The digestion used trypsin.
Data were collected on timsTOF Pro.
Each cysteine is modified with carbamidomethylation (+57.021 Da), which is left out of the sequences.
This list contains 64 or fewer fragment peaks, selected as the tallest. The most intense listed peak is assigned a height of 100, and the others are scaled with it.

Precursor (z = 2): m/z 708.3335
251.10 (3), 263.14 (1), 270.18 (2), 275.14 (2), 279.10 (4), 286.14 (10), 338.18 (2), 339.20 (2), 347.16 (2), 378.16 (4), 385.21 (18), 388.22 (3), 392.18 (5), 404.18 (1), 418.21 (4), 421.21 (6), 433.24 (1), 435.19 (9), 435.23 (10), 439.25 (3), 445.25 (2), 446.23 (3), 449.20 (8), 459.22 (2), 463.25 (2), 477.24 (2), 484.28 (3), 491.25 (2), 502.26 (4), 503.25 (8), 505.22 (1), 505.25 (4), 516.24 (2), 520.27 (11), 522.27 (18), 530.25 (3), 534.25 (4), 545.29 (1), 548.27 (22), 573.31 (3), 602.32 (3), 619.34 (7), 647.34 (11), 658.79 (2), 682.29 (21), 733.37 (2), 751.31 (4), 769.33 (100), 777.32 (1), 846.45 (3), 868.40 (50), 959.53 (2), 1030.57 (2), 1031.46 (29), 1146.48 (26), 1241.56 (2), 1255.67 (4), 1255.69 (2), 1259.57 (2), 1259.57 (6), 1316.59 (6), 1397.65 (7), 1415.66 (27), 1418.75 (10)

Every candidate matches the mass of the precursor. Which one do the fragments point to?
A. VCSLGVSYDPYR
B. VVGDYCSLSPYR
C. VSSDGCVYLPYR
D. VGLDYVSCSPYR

D (VGLDYVSCSPYR). Matches among the b and y ions: 5 for A, 7 for B, 5 for C and 16 for D.

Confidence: 99%
Marked peaks:
y6+ 769.33
y7+ 868.40
y8+ 1031.46
precursor+ 1415.66
y9+ 1146.48
b5+ 548.27
y5+ 682.29
y4+ 522.27
b4+ 385.21
a5+ 520.27
b6+ 647.34
GLD internal 286.14
y3+ 435.23
GLDY internal 449.20
a6+ 619.34
y10+ 1259.57
y11+ 1316.59
LDY internal 392.18
DY internal 279.10
DYV internal 378.16
y6-H2O+ 751.31
y3-NH3+ 418.21
DY-CO internal 251.10
b5-H2O+ 530.25
b3+ 270.18
y8++ 516.24
y2+ 338.18
b11+ 1241.56
LDYV internal 491.25
YV internal 263.14